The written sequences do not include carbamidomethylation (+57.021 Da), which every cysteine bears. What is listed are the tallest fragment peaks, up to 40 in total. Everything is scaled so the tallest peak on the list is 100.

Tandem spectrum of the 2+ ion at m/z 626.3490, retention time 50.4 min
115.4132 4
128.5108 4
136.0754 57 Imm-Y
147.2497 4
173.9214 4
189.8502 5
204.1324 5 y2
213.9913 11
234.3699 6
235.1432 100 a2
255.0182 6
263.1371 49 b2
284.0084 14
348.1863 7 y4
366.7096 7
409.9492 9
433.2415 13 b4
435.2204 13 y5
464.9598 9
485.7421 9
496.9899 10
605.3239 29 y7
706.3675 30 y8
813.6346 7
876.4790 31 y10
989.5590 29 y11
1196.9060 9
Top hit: YVIGLTGISGSGK, 0.99
PTMs: none
Calculated monoisotopic mass: 1250.6871 Da
Mass error: -2.9 ppm
Explained intensity: 75%
From protein: Bifunctional coenzyme A synthase (COASY, Q13057)
Residues: 359-371
Species: Homo sapiens

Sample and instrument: Sample source (organism): Homo sapiens. Fragmentation = HCD.